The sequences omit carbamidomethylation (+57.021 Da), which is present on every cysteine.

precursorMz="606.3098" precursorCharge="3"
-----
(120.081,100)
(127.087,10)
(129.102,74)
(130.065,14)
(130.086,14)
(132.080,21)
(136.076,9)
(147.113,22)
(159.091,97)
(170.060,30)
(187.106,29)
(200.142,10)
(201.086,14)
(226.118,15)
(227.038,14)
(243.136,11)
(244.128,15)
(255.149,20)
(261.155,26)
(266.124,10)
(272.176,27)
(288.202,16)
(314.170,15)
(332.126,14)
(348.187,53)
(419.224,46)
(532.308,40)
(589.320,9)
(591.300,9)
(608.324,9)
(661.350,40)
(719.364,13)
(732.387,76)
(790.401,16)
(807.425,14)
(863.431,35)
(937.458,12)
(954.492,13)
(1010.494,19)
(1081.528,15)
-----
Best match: WLK[Carbamyl]HQAFMAELASNK (very likely)
Calculated mass: 1815.9090 Da; Precursor mass error: -0.8 ppm; Intensity explained: 81%; Bond coverage: 11 of 14; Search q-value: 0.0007; Organism: Homo sapiens; Measured neutral mass: 1815.908 Da; Order not shown by the fragments: W1-H4
Matched peaks: immonium F at 120.081; y1-H2O at 129.102; y1-NH3 at 130.086; y1 at 147.113; immonium W at 159.091; internal AE at 201.086; internal EL at 243.136; y2-NH3 at 244.128; y2 at 261.155; internal HQ at 266.124; a2 at 272.176; internal AEL at 314.170; internal MAE at 332.126; y3 at 348.187; y4 at 419.224; y5 at 532.308; b4-NH3 at 591.300; b4 at 608.324; y6 at 661.350; b5-NH3 at 719.364; y7 at 732.387; b6-NH3 at 790.401; b6 at 807.425; y8 at 863.431; b7-NH3 at 937.458; b7 at 954.492; y9 at 1010.494; y10 at 1081.528

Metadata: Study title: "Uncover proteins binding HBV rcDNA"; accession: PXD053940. The material is from Homo sapiens. Conditions of this sample: strain: HepG2-NTCP-K7; material: cell extract; time: 5 min; extract: streptavidin bead pull-down, urea elution. Digestion: trypsin. Acquisition: HCD on Orbitrap Exploris 480.